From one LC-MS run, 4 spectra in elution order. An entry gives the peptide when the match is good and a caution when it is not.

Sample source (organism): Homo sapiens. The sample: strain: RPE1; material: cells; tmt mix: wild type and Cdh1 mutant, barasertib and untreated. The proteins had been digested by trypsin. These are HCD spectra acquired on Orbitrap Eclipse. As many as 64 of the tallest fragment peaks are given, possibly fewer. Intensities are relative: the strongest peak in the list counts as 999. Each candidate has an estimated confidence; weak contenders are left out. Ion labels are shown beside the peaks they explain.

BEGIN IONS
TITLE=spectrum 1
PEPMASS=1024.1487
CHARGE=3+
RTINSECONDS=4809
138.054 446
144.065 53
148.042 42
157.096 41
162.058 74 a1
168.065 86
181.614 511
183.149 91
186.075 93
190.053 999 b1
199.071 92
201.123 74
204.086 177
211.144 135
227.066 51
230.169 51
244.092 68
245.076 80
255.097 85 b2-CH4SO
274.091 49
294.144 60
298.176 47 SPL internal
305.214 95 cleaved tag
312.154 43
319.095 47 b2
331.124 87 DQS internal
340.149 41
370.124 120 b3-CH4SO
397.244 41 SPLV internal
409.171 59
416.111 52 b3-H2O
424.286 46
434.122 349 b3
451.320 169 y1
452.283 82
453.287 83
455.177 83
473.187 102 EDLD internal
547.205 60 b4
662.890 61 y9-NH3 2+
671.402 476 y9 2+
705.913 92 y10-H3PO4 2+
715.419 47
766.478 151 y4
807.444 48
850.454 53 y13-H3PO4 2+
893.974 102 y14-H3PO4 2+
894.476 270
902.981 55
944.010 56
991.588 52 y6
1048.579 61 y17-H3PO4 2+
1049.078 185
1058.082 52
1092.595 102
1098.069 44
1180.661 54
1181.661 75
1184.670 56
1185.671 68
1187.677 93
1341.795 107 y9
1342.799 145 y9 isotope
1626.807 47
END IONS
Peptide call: [Acetyl]-M[Oxidation]EDLDQSPLVSSSDS[Phospho]PPRPQPAFK[TMTpro] (90%)
Formula: C123[13C]7H206N31[15N]2O48PS
Theoretical neutral mass: 3069.4327 Da
Mass error: -2.7 ppm
Cleavages seen: 8 of 23
Species: Homo sapiens

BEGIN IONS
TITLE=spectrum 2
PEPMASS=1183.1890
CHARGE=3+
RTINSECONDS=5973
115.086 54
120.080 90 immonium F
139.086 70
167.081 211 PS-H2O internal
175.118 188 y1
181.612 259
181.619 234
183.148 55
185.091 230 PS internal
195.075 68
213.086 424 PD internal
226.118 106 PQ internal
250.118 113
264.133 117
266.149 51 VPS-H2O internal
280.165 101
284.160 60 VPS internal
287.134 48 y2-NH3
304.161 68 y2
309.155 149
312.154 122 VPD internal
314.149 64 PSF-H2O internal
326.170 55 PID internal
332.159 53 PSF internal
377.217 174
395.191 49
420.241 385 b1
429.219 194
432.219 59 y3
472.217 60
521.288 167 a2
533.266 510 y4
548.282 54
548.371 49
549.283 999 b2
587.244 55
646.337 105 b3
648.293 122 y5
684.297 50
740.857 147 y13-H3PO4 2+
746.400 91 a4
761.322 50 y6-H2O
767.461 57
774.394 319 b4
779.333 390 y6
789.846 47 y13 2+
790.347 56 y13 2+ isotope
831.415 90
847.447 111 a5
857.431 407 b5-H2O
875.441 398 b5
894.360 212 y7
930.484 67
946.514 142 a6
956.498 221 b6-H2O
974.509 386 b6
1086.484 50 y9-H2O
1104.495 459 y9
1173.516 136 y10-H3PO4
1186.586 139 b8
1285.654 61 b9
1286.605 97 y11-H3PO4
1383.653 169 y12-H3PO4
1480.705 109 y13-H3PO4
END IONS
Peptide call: [TMTpro]-DEPQTVPDVPSFGES[Phospho]PPLS[Phospho]PIDMDTQER (75%) / [TMTpro]-DEPQTVPDVPS[Phospho]FGESPPLS[Phospho]PIDMDTQER (20%)
Species: Homo sapiens

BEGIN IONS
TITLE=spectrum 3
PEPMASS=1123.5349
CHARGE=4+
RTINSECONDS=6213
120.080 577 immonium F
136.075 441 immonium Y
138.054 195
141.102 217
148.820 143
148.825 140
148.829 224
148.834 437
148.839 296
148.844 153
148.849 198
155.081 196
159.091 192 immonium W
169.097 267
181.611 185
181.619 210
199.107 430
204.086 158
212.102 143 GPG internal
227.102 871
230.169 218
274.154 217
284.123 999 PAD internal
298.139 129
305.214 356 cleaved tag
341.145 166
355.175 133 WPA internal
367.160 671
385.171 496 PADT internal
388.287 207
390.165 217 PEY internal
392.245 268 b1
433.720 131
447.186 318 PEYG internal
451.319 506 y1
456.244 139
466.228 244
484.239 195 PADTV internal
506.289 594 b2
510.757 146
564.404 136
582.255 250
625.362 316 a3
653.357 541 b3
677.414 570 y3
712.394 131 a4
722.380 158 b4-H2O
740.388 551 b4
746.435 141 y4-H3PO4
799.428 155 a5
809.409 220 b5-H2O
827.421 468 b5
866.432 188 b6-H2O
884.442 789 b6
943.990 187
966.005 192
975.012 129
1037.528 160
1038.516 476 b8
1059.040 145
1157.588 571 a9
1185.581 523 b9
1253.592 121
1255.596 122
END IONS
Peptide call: [TMTpro]-SNFSSGPGFPEYGYPADTVWPAMEQVSSRPTS[Phospho]PEK[TMTpro] (85%)
Formula: C186[13C]14H295N44[15N]4O65PS
Theoretical neutral mass: 4490.1063 Da
Mass error: +0.9 ppm
Cleavages seen: 10 of 34
Species: Homo sapiens

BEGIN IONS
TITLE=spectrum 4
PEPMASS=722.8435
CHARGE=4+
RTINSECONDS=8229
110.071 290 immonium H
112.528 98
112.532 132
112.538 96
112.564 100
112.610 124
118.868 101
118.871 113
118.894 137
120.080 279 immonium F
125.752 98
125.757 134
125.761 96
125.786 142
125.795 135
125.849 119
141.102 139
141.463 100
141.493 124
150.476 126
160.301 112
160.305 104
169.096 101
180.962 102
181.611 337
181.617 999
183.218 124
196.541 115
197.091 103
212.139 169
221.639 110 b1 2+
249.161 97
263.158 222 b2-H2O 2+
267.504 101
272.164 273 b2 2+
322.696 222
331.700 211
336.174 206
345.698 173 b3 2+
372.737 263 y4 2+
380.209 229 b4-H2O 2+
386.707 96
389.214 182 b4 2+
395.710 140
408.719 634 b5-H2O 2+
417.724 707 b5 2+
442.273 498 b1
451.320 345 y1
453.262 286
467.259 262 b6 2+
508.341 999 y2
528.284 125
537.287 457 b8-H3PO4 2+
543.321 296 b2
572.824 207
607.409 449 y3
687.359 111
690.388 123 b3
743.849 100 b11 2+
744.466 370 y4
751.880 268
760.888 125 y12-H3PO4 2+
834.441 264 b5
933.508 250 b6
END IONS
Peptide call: [TMTpro]-HTFSGVAS[Phospho]VESS[Phospho]SGEAFHVGK[TMTpro] (45%) / [TMTpro]-HTFSGVAS[Phospho]VESSS[Phospho]GEAFHVGK[TMTpro] (40%) / [TMTpro]-HTFSGVAS[Phospho]VES[Phospho]SSGEAFHVGK[TMTpro] (15%)
Species: Bos taurus